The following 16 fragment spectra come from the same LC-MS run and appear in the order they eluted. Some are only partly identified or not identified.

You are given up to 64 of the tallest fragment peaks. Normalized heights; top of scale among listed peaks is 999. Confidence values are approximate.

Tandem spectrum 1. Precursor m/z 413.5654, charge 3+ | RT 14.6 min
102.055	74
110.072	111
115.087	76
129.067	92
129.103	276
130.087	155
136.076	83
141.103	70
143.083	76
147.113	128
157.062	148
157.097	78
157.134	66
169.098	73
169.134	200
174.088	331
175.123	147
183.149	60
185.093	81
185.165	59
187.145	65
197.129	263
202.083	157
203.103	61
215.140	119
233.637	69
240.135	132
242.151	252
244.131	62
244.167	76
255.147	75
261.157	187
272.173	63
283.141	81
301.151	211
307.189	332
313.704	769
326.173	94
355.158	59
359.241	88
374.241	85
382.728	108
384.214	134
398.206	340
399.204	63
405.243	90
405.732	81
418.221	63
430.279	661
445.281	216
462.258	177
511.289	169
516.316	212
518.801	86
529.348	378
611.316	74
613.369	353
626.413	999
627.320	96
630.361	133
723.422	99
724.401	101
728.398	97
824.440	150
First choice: TTIVGHNELVR
Estimated confidence: good, 90%
Mods: none; Calculated mass: 1237.6779 Da; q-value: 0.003; Precursor neutral mass: 1237.674 Da; Residues the ladder does not order: E8-R11
Identified fragments: 516.32 [y4], 462.26 [y8²⁺], 824.44 [y7], 384.21 [y6²⁺], 630.36 [y5], 110.07 [imm(H)], 518.80 [y9²⁺], 185.09 [b2-H2O], 102.06 [imm(E)], 203.10 [b2]
Probable second peptide in the scan: KGDPIDPAAINK/3 at m/z 413.56, with 147.11 [y1], 261.16 [y2], 301.15 [b3], 374.24 [y3], 398.21 [b4], 445.28 [y4], 511.29 [b5], 613.37 [y6], 728.40 [y7]

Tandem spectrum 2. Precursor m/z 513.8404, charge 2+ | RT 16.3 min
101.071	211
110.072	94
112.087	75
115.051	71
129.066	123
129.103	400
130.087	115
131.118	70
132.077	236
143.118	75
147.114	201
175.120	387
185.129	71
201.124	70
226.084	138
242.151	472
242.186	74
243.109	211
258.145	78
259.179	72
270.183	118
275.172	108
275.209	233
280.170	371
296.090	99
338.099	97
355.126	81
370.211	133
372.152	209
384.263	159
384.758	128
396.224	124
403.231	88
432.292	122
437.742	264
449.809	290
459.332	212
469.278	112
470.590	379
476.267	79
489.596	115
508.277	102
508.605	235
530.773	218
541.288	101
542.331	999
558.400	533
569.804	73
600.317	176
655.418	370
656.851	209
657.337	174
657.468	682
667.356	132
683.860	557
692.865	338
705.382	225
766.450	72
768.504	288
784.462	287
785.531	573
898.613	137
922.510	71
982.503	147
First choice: no reliable match
Precursor neutral mass: 1025.666 Da

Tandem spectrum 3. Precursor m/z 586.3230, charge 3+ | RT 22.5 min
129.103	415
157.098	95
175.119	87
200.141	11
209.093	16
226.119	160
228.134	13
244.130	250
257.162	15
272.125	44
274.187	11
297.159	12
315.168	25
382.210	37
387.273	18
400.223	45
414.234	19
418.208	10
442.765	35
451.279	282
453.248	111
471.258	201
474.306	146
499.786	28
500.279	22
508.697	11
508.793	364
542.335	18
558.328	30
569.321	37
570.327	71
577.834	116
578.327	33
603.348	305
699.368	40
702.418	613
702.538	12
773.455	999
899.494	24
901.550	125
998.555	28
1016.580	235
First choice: unidentified
Precursor neutral mass: 1755.947 Da
Some peaks fit a peptide that may have been co-isolated: GVDKAVESLVR/2 at m/z 586.84, with 157.10 [b2], 175.12 [y1], 272.13 [b3], 274.19 [y2], 387.27 [y3], 471.26 [b5], 474.31 [y4], 570.33 [b6], 603.35 [y5], 699.37 [b7], 702.42 [y6], 773.46 [y7], 901.55 [y8], 998.56 [b10], 1016.58 [y9]

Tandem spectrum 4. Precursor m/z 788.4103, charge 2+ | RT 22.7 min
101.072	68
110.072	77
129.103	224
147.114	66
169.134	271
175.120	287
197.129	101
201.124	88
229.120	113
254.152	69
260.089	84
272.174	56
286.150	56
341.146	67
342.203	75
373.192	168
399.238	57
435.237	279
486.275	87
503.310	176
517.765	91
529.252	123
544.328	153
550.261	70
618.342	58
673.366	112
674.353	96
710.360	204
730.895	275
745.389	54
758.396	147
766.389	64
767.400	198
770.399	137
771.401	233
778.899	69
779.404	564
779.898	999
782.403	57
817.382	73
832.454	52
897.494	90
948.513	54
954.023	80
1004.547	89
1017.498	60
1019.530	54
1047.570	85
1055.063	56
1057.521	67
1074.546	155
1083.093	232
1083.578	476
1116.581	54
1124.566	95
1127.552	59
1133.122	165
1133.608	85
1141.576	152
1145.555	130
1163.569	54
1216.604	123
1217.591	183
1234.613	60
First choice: DIIAETVSEDRATR
Estimated confidence: good, 95%
Mods: none; Calculated mass: 1574.7900 Da; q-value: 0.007; Precursor neutral mass: 1574.806 Da; Residues the ladder does not order: T6-E9, R11-T13
Identified fragments: 779.90 [precursor-NH3²⁺], 779.40 [precursor-H2O²⁺], 175.12 [y1], 730.90 [y13²⁺], 1217.59 [y11-NH3], 503.31 [y4], 1145.56 [y10-H2O], 1216.60 [y11-H2O], 229.12 [b2], 674.35 [y12²⁺], 517.77 [y9²⁺], 201.12 [a2], 486.28 [y4-NH3], 342.20 [b3], 817.38 [y7-NH3], 1017.50 [y9-NH3], 1234.61 [y11], 618.34 [y5], 1163.57 [y10]

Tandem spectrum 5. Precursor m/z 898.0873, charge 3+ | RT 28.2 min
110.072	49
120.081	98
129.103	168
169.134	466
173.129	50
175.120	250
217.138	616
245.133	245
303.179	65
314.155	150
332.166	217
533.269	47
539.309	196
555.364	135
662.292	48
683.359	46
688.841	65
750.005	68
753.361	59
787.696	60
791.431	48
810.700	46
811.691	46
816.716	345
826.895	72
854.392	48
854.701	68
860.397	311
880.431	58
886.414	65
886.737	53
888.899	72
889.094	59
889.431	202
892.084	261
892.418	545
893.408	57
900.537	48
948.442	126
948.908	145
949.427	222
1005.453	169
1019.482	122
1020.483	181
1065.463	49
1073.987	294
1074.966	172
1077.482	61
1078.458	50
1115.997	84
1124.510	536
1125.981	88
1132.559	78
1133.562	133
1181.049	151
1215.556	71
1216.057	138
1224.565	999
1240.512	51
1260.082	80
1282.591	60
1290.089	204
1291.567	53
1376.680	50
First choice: no peptide assigned
Precursor neutral mass: 2691.240 Da
Some peaks fit a peptide that may have been co-isolated: AAFEGWLAGKDDAEASR/2 at m/z 897.43, with 175.12 [y1], 533.27 [y5], 662.29 [b6], 948.44 [y9], 1019.48 [y10], 1132.56 [y11]

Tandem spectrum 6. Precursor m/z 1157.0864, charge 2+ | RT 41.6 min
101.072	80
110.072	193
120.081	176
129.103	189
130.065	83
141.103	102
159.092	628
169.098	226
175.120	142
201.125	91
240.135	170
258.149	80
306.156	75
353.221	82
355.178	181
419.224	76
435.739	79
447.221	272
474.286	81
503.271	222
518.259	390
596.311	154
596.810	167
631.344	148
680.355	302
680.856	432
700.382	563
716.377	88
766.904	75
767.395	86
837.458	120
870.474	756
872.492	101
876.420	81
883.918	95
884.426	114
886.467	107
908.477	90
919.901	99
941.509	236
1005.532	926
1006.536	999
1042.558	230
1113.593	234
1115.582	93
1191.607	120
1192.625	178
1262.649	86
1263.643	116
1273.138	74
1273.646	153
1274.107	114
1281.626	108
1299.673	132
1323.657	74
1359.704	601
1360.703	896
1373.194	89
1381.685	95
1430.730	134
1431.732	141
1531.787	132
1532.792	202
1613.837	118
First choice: unknown
Precursor neutral mass: 2312.158 Da

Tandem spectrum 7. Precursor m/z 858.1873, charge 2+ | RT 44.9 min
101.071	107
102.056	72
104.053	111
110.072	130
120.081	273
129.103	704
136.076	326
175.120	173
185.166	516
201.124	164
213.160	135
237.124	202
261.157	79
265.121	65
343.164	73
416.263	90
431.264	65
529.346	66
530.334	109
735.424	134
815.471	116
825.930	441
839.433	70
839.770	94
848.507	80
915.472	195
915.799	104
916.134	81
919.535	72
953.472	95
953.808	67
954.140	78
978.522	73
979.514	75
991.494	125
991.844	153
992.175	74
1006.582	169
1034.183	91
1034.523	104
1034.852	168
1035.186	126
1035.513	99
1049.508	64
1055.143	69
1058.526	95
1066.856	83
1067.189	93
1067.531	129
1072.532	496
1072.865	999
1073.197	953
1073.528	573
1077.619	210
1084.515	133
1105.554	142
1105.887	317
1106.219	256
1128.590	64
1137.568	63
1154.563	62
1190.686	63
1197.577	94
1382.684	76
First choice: unidentified
Precursor neutral mass: 1714.360 Da

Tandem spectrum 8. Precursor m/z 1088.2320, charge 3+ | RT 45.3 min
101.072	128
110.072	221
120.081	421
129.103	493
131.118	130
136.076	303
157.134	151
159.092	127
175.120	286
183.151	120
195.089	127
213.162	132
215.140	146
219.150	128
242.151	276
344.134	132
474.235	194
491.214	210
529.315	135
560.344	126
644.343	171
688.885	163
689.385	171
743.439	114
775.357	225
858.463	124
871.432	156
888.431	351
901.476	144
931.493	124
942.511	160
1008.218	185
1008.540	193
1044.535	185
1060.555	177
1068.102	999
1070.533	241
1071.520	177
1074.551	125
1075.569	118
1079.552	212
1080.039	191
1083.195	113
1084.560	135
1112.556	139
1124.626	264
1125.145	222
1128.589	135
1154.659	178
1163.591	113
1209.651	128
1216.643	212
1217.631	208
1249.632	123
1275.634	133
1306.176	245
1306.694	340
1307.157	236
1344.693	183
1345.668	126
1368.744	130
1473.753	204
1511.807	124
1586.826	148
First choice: no confident match
Precursor neutral mass: 3261.674 Da

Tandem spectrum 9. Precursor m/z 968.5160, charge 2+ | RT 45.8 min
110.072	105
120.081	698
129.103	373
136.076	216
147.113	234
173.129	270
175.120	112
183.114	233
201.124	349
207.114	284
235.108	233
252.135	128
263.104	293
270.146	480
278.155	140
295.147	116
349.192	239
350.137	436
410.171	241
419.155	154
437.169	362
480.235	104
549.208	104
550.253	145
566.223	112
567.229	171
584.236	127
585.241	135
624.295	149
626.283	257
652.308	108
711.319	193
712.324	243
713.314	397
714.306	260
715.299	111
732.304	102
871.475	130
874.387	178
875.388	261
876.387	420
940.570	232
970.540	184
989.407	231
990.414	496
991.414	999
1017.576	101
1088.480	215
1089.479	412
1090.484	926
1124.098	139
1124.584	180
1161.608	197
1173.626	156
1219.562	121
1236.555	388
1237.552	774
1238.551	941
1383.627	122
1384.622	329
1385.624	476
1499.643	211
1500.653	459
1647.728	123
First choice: REQELRQLQHQVDTR
Estimated confidence: speculative, 25%
Competing matches: DFTINALAVQLDGAQFGR [speculative, 10%]; none of these [fair, 65%]
The fragments do not clearly separate these candidates.
Precursor neutral mass: 1935.017 Da
Identified fragments (top candidate): 1124.58 [y9], 175.12 [y1], 110.07 [imm(H)]

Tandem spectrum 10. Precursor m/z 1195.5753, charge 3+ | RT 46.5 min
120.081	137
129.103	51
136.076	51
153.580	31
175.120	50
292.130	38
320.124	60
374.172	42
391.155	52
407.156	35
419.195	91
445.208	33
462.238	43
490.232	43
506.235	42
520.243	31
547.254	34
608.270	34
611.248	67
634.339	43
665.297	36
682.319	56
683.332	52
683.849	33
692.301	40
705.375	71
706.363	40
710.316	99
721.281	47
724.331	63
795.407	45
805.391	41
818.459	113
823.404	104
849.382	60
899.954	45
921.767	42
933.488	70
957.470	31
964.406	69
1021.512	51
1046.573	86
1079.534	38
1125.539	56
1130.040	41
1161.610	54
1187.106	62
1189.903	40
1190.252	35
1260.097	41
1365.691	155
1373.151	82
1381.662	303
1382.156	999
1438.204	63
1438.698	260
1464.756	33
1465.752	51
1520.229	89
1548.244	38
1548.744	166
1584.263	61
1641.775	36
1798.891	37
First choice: unidentified
Precursor neutral mass: 3583.704 Da
Some peaks fit a peptide that may have been co-isolated: VGFDAGYLPFEMTDKNGNYVGFDIDIAKEMAR/3 at m/z 1195.25, with 175.12 [y1], 419.20 [b4], 490.23 [b5], 506.24 [y4], 547.25 [b6], 634.34 [y5], 705.38 [y6], 710.32 [b7], 818.46 [y7], 823.40 [b8], 933.49 [y8], 1046.57 [y9], 1365.69 [y12], 1464.76 [y13]

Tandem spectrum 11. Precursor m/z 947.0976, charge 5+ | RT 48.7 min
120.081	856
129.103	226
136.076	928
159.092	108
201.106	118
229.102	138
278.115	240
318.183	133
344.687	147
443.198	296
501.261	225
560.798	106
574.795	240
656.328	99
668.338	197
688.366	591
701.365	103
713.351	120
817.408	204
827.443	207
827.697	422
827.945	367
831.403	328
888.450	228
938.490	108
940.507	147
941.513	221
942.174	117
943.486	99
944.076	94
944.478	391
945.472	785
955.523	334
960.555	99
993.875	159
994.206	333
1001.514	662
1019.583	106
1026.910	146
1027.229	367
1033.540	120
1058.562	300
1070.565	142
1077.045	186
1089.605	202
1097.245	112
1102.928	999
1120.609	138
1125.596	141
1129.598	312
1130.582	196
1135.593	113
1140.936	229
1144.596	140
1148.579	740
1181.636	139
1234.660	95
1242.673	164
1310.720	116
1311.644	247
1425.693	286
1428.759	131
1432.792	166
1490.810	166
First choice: no confident match
Precursor neutral mass: 4730.452 Da

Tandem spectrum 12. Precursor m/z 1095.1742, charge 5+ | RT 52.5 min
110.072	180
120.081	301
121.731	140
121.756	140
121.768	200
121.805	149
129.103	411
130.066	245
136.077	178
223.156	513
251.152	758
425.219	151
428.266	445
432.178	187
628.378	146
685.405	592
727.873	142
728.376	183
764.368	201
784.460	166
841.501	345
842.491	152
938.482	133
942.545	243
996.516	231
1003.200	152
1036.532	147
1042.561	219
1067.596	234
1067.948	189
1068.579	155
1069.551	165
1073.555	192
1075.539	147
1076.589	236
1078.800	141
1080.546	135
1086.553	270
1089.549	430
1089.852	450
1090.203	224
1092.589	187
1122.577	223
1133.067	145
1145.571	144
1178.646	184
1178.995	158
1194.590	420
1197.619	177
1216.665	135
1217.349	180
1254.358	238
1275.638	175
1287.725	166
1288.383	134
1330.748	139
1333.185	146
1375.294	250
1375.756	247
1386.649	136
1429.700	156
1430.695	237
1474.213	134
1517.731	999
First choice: unidentified
Precursor neutral mass: 5470.835 Da

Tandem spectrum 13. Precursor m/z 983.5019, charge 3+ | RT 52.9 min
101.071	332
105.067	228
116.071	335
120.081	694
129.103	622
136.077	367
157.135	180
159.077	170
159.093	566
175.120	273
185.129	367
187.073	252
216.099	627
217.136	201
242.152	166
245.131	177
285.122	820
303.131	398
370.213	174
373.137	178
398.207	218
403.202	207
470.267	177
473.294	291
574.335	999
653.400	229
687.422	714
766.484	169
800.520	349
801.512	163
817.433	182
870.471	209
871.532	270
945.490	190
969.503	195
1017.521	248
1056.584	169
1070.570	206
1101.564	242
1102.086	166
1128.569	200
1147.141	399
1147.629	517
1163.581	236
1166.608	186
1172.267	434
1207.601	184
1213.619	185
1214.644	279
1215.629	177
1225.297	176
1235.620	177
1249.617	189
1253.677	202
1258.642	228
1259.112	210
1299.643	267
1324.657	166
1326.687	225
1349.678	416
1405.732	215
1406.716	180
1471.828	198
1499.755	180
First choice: not identified
Precursor neutral mass: 2947.484 Da

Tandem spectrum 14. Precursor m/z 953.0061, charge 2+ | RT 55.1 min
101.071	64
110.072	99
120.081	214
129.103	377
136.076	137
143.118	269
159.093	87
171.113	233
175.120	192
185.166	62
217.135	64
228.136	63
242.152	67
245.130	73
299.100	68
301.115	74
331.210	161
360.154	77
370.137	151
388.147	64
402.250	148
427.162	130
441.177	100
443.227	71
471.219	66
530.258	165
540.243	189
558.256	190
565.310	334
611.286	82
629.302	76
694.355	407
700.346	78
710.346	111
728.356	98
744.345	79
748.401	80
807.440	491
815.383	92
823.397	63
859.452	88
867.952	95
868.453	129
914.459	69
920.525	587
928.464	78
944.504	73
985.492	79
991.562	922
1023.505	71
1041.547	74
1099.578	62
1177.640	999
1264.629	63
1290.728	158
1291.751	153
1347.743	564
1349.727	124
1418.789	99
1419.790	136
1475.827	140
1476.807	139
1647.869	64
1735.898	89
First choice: not identified
Precursor neutral mass: 1903.998 Da

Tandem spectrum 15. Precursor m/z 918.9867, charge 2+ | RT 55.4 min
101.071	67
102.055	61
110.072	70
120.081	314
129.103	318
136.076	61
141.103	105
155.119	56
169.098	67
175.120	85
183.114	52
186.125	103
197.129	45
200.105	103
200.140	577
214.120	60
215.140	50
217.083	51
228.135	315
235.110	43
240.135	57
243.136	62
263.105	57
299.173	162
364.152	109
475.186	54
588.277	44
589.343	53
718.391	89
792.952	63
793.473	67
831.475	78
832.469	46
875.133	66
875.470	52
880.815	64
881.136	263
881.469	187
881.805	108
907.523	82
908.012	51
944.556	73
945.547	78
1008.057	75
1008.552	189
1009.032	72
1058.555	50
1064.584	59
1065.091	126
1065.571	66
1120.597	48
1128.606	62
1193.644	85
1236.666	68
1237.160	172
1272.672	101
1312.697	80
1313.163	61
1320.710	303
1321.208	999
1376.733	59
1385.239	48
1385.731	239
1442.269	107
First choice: unassigned
Precursor neutral mass: 1835.959 Da

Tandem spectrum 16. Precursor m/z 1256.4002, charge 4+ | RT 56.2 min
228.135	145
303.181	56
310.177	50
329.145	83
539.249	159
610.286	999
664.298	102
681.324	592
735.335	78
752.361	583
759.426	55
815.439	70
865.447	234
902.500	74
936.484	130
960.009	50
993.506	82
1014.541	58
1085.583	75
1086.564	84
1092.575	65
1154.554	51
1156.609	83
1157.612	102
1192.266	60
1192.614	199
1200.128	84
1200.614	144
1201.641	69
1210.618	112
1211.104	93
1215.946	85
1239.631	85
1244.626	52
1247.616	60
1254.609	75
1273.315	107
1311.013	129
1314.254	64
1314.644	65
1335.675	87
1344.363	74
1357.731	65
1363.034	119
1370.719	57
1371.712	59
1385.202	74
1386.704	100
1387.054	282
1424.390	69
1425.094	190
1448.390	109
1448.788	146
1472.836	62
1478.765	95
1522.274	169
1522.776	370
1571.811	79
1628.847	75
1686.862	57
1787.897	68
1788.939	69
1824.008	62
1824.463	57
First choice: no confident match
Precursor neutral mass: 5021.572 Da

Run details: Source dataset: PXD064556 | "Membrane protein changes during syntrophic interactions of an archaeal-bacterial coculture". Species listed for the study: Nitratidesulfovibrio vulgaris str. Hildenborough and Methanococcus maripaludis S2. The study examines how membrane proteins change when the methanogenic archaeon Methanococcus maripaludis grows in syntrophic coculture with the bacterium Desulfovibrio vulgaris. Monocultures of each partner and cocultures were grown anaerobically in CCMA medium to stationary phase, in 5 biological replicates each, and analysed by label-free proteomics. The sample: material: whole cells; medium: CCMA medium, anaerobic, 37 °C; time: stationary phase. Proteins were cut into peptides with trypsin. Acquisition details: instrument Orbitrap Exploris 480, fragmentation HCD.